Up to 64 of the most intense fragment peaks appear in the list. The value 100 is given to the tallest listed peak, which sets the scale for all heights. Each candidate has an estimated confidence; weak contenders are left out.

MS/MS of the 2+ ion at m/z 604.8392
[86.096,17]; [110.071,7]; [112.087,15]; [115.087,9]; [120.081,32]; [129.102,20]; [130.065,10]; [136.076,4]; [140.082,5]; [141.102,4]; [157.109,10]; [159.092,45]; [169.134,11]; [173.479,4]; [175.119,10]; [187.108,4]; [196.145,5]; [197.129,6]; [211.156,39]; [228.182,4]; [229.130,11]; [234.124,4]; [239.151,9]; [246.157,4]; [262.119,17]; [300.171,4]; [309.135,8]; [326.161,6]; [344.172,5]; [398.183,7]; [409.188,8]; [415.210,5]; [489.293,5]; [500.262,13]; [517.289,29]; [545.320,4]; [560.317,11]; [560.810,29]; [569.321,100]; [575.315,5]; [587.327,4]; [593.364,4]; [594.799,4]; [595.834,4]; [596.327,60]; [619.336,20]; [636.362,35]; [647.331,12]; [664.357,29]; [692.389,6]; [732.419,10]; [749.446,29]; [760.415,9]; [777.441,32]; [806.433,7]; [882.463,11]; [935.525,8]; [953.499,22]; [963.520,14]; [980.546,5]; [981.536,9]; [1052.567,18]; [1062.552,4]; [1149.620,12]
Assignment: RVFNFLWRA [0.99]
Chemical formula: C59H85N17O11
Theoretical neutral mass: 1207.6614 Da
Mass error: +2.0 ppm
Intensity explained: 57%
Cleavages seen: 8 of 8
Precursor neutral mass: 1207.664 Da
Ion assignments: 86.10 [imm(L/I)], 112.09 [imm(R-NH3)], 120.08 [imm(F)], 159.09 [imm(W)], 228.18 [a2+], 229.13 [y2-NH3+], 234.12 [int FN-CO], 239.15 [b2-NH3+], 246.16 [y2+], 262.12 [int FN], 300.17 [int LW], 409.19 [int FNF], 415.21 [y3-NH3+], 489.29 [a4+], 500.26 [b4-NH3+], 517.29 [b4+], 545.32 [y4+], 560.32 [b8++], 595.83 [precursor-H2O++], 596.33 [precursor-NH3++], 636.36 [a5+], 647.33 [b5-NH3+], 664.36 [b5+], 692.39 [y5+], 749.45 [a6+], 760.42 [b6-NH3+], 777.44 [b6+], 806.43 [y6+], 935.53 [a7+], 953.50 [y7+], 963.52 [b7+], 1052.57 [y8+]

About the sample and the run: Organism: Homo sapiens. The sample: run type: fraction series; strain: SK-N-MC expressing HLA-A*02:01; material: cells; health: Ewing sarcoma; treatment: interferon gamma; dose: 100 IU/mL; time: 24 h; extract: HLA class I peptides (bb7.2 immunoprecipitation); fraction: 4. The samples were not digested with a protease. Fragment spectra were generated by HCD and measured on Orbitrap Fusion.